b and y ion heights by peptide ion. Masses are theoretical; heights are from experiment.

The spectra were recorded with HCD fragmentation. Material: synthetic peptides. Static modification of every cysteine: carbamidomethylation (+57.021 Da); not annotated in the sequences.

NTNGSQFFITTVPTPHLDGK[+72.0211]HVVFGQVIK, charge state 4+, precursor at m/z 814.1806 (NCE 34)
147.113 ... 19 = y1
216.098 ... 49 = b2
260.197 ... 20 = y2
330.141 ... 5 = b3
359.265 ... 8 = y3
387.162 ... 9 = b4
474.194 ... 5 = b5
544.345 ... 18 = y5
550.310 ... 4 = y14^3+
582.661 ... 15 = y15^3+
602.253 ... 7 = b6
691.414 ... 24 = y6
749.321 ... 12 = b7
756.433 ... 7 = y13^2+
790.482 ... 30 = y7
824.962 ... 10 = y14^2+
873.489 ... 79 = y15^2+
889.551 ... 13 = y8
896.390 ... 14 = b8
924.012 ... 6 = y16^2+
972.539 ... 100 = y17^2+
975.527 ... 5 = y26^3+
1009.474 ... 5 = b9
1022.073 ... 12 = y18^2+
1026.609 ... 15 = y9
1072.597 ... 8 = y19^2+
1123.121 ... 23 = y20^2+
1179.663 ... 22 = y21^2+
1283.747 ... 17 = y11
1398.774 ... 17 = y12
1511.858 ... 15 = y13
1745.970 ... 5 = y15

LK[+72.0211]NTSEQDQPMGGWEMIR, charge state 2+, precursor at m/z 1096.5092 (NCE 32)
175.119 ... 25 = y1
288.203 ... 10 = y2
314.207 ... 52 = b2
419.243 ... 17 = y3
428.250 ... 17 = b3
529.298 ... 8 = b4
548.286 ... 19 = y4
602.784 ... 3 = y10^2+
616.330 ... 1 = b5
660.297 ... 1 = y11^2+
724.326 ... 2 = y12^2+
734.365 ... 10 = y5
745.373 ... 6 = b6
791.387 ... 19 = y6
848.408 ... 29 = y7
873.431 ... 2 = b7
939.909 ... 4 = y16^2+
979.449 ... 12 = y8
988.458 ... 6 = b8
1039.967 ... 1 = y17^2+
1076.502 ... 100 = y9
1116.517 ... 11 = b9
1204.560 ... 21 = y10
1213.570 ... 1 = b10
1319.587 ... 17 = y11
1401.631 ... 1 = b12
1447.646 ... 17 = y12
1576.688 ... 6 = y13
1663.720 ... 4 = y14
1764.768 ... 4 = y15
1878.811 ... 4 = y16
1904.815 ... 1 = b16

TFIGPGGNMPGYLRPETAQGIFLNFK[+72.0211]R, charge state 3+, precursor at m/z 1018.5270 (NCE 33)
175.119 ... 12 = y1
249.123 ... 45 = b2
362.207 ... 2 = b3
375.235 ... 2 = y2
419.229 ... 2 = b4
522.303 ... 2 = y3
636.346 ... 6 = y4
749.430 ... 6 = y5
874.976 ... 6 = y14^2+
896.499 ... 12 = y6
931.518 ... 6 = y15^2+
1009.583 ... 2 = y7
1013.049 ... 1 = y16^2+
1041.560 ... 7 = y17^2+
1066.604 ... 8 = y8
1090.087 ... 100 = y18^2+
1155.607 ... 19 = y19^2+
1194.663 ... 2 = y9
1212.628 ... 14 = y20^2+
1241.139 ... 13 = y21^2+
1265.700 ... 4 = y10
1269.650 ... 18 = y22^2+
1318.176 ... 28 = y23^2+
1340.173 ... 2 = b25^2+
1346.687 ... 41 = y24^2+
1366.748 ... 6 = y11
1403.229 ... 9 = y25^2+
1592.843 ... 11 = y13

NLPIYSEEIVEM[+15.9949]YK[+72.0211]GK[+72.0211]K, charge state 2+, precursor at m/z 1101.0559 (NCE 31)
147.113 ... 57 = y1
228.134 ... 89 = b2
325.187 ... 84 = b3
347.229 ... 13 = y2
404.250 ... 100 = y3
438.271 ... 27 = b4
601.334 ... 15 = b5
604.366 ... 27 = y4
688.366 ... 14 = b6
692.855 ... 3 = y10^2+
767.430 ... 34 = y5
817.409 ... 4 = b7
882.424 ... 9 = y13^2+
914.465 ... 31 = y6
927.945 ... 3 = b15^2+
946.452 ... 17 = b8
987.492 ... 53 = y15^2+
1028.003 ... 2 = b16^2+
1043.508 ... 79 = y7
1059.536 ... 6 = b9
1142.576 ... 76 = y8
1158.604 ... 6 = b10
1255.660 ... 31 = y9
1384.703 ... 30 = y10
1434.682 ... 3 = b12
1513.745 ... 13 = y11
1600.777 ... 28 = y12
1763.841 ... 30 = y13
1876.925 ... 6 = y14
1973.978 ... 8 = y15

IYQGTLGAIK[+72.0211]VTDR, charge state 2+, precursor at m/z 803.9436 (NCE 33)
175.119 ... 29 = y1
277.155 ... 15 = b2
290.146 ... 3 = y2
391.194 ... 15 = y3
405.213 ... 6 = b3
462.235 ... 2 = b4
490.262 ... 14 = y4
665.870 ... 2 = y12^2+
690.378 ... 28 = y5
803.462 ... 21 = y6
874.499 ... 16 = y7
931.521 ... 100 = y8
1044.605 ... 42 = y9
1145.652 ... 19 = y10
1202.674 ... 63 = y11
1330.733 ... 20 = y12
1493.796 ... 3 = y13

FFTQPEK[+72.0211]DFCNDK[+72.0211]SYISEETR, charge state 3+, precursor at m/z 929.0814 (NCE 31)
175.119 ... 46 = y1
276.167 ... 49 = y2
295.144 ... 69 = b2
396.192 ... 28 = b3
405.209 ... 73 = y3
449.219 ... 7 = y7^2+
524.250 ... 6 = b4
533.248 ... 17 = b8^2+
534.252 ... 48 = y4
621.284 ... 100 = y5
734.368 ... 73 = y6
750.346 ... 13 = b6
801.332 ... 3 = b12^2+
860.878 ... 2 = y13^2+
897.431 ... 53 = y7
950.462 ... 3 = b7
984.463 ... 88 = y8
1026.438 ... 2 = b15^2+
1065.489 ... 18 = b8
1184.579 ... 16 = y9
1212.557 ... 16 = b9
1246.050 ... 3 = y19^2+
1299.606 ... 20 = y10

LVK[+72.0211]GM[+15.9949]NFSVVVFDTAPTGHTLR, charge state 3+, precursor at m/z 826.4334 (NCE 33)
175.119 ... 12 = y1
213.160 ... 6 = b2
263.658 ... 1 = y4^2+
288.203 ... 3 = y2
292.169 ... 1 = y5^2+
342.693 ... 2 = y6^2+
366.191 ... 1 = b6^2+
389.251 ... 4 = y3
391.219 ... 20 = y7^2+
413.276 ... 10 = b3
426.738 ... 4 = y8^2+
439.726 ... 6 = b7^2+
470.297 ... 2 = b4
477.262 ... 1 = y9^2+
483.242 ... 6 = b8^2+
526.310 ... 3 = y4
532.776 ... 3 = b9^2+
582.310 ... 4 = b10^2+
583.331 ... 6 = y5
608.309 ... 2 = y11^2+
617.333 ... 3 = b5
631.844 ... 1 = b11^2+
657.844 ... 1 = y12^2+
684.379 ... 8 = y6
731.376 ... 7 = b6
781.432 ... 100 = y7
852.469 ... 24 = y8
873.962 ... 1 = y16^2+
878.444 ... 6 = b7
953.516 ... 36 = y9
965.476 ... 8 = b8
1033.012 ... 2 = y19^2+
1064.544 ... 16 = b9
1068.543 ... 38 = y10
1163.613 ... 10 = b10
1215.612 ... 59 = y11
1262.681 ... 3 = b11
1314.680 ... 36 = y12
1413.749 ... 17 = y13
1512.817 ... 4 = y14
1599.849 ... 5 = y15
1746.917 ... 1 = y16

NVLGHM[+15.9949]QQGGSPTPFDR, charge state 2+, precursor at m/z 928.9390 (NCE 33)
175.119 ... 83 = y1
214.119 ... 77 = b2
290.146 ... 11 = y2
327.203 ... 20 = b3
384.224 ... 5 = b4
521.283 ... 52 = b5
534.267 ... 98 = y4
635.315 ... 7 = y5
668.318 ... 15 = b6
732.367 ... 72 = y6
737.331 ... 30 = y13^2+
765.841 ... 15 = y14^2+
796.377 ... 11 = b7
819.400 ... 25 = y7
822.383 ... 21 = y15^2+
871.918 ... 4 = y16^2+
876.421 ... 28 = y8
924.436 ... 7 = b8
933.442 ... 100 = y9
1061.501 ... 65 = y10
1125.511 ... 6 = b11
1189.560 ... 75 = y11
1336.595 ... 24 = y12
1473.654 ... 5 = y13
1530.675 ... 20 = y14
1643.760 ... 6 = y15
1682.759 ... 4 = b16

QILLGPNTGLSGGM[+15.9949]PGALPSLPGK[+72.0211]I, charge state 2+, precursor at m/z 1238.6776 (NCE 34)
242.150 ... 3 = b2
332.218 ... 17 = y2
355.234 ... 4 = b3
389.239 ... 4 = y3
468.318 ... 1 = b4
486.292 ... 100 = y4
525.340 ... 1 = b5
599.376 ... 8 = y5
736.435 ... 1 = b7
783.461 ... 22 = y7
837.483 ... 1 = b8
894.504 ... 1 = b9
896.545 ... 3 = y8
1007.588 ... 2 = b10
1121.656 ... 8 = y11
1208.663 ... 2 = b13

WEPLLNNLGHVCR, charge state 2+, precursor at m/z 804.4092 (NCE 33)
175.119 ... 76 = y1
316.129 ... 38 = b2
335.150 ... 17 = y2
434.218 ... 20 = y3
541.780 ... 24 = y9^2+
571.277 ... 22 = y4
598.322 ... 14 = y10^2+
628.298 ... 59 = y5
646.848 ... 81 = y11^2+
741.382 ... 20 = y6
855.425 ... 38 = y7
969.468 ... 71 = y8
1082.552 ... 84 = y9
1292.689 ... 100 = y11